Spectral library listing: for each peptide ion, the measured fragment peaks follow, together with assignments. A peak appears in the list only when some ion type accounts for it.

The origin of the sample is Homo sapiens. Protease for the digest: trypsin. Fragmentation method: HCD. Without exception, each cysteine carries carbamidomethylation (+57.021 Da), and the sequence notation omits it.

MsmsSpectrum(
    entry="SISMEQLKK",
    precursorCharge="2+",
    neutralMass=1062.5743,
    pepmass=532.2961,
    peaks=[(129.102, 17.2, "y1-H2O"), (130.086, 7.1, "y1-NH3"), (147.113, 10.9, "y1"), (173.128, 100.0, "a2"), (201.123, 17.6, "b2"), (275.208, 5.6, "y2"), (288.156, 4.2, "b3"), (432.235, 9.0, "y7^2"), (476.180, 6.3, "int SMEQ"), (645.390, 6.9, "y5"), (776.430, 5.6, "y6"), (863.462, 57.8, "y7")]
)
Reliability: confident

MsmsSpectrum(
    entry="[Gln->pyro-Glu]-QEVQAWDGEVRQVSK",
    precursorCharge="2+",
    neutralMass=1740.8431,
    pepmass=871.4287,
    peaks=[(101.071, 22.6, "Imm-Q"), (129.102, 29.8, "y1-H2O"), (130.086, 12.1, "y1-NH3"), (147.113, 25.8, "y1"), (159.092, 7.7, "Imm-W"), (228.134, 46.6, "int VQ"), (234.144, 44.8, "y2"), (312.155, 19.3, "a3"), (333.213, 8.1, "y3"), (340.150, 48.0, "b3"), (357.177, 19.3, "int EVQ"), (440.215, 10.1, "a4"), (451.757, 12.5, "y8^2"), (468.208, 100.0, "b4"), (501.209, 8.8, "int QAWD"), (539.245, 93.6, "b5"), (602.307, 23.8, "y10^2"), (617.373, 21.7, "y5"), (637.829, 28.3, "y11^2"), (692.854, 7.3, "y12-H2O^2"), (693.345, 18.9, "y12-NH3^2"), (701.859, 19.4, "y12^2"), (716.442, 27.5, "y6"), (725.323, 18.6, "b6"), (751.397, 13.6, "y13^2"), (862.425, 18.2, "parent-H2O^2"), (862.914, 23.5, "parent-NH3^2"), (902.504, 90.8, "y8"), (999.525, 9.0, "y9-H2O"), (1000.499, 11.1, "y9-NH3"), (1017.529, 79.1, "y9"), (1186.578, 7.8, "y10-NH3"), (1203.610, 70.9, "y10"), (1274.649, 49.3, "y11"), (1409.646, 14.2, "b12"), (1480.716, 9.9, "a13"), (1508.712, 23.7, "b13"), (1595.732, 8.9, "b14")]
)
Reliability: confident

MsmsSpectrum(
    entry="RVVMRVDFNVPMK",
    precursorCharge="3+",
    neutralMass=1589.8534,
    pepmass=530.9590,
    peaks=[(120.081, 18.7, "b2-NH3^2"), (129.102, 52.6, "y1-H2O"), (130.086, 40.3, "y1-NH3"), (147.113, 50.3, "y1"), (201.105, 9.1, "int PM-CO"), (229.100, 10.1, "int PM"), (278.153, 9.4, "y2"), (321.697, 4.8, "b5^2"), (375.206, 32.5, "y3"), (428.744, 34.1, "b7^2"), (502.279, 15.0, "b8^2"), (525.287, 5.8, "parent-NH3^3"), (550.786, 6.5, "b9-NH3^2"), (559.299, 100.0, "b9^2"), (600.325, 5.5, "b10-NH3^2"), (608.834, 86.7, "b10^2"), (657.361, 17.4, "b11^2"), (708.882, 26.7, "y12-H2O^2"), (722.880, 34.8, "b12^2")]
)
Reliability: confident